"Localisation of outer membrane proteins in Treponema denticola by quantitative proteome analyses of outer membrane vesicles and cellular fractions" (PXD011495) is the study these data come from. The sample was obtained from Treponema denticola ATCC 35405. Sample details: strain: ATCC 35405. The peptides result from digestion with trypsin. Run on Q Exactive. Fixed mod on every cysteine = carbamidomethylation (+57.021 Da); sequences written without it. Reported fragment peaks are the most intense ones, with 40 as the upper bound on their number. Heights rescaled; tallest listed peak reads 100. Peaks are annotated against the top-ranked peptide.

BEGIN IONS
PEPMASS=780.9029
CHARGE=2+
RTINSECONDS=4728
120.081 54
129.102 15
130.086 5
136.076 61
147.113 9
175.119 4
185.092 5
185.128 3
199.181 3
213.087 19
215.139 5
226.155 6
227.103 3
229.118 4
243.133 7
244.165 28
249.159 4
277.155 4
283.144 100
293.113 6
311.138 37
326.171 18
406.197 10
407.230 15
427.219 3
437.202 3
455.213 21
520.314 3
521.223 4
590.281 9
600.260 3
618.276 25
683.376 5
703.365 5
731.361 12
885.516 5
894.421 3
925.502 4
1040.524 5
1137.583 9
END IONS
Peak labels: 147.113 is y1 | 244.165 is y2 | 407.230 is y3 | 520.314 is y4 | 683.376 is y5 | 925.502 is y7 | 1040.524 is y8 | 1137.583 is y9 | 311.138 is b2 | 129.102 is y1-H2O | 130.086 is y1-NH3 | 226.155 is y2-H2O | 283.144 is a2 | 185.092 is internal PD-CO | 213.087 is internal PD | 215.139 is internal LE-CO | 229.118 is internal DL | 243.133 is internal LE | 249.159 is internal YL-CO | 277.155 is internal YL | 293.113 is internal EY | 326.171 is internal LPD | 406.197 is internal LEY | 455.213 is internal PDLE | 521.223 is internal DLEY | 618.276 is internal PDLEY | 731.361 is internal PDLEYI | 120.081 is F immonium | 136.076 is Y immonium
Candidate peptides: {"FYLPDLEYIYPK": 0.99}
Mods: none
Chemical formula: C79H109N13O20
Calculated mass: 1559.7912 Da
Intensity explained: 92%
Taxon: Treponema denticola
Observed mass: 1559.791 Da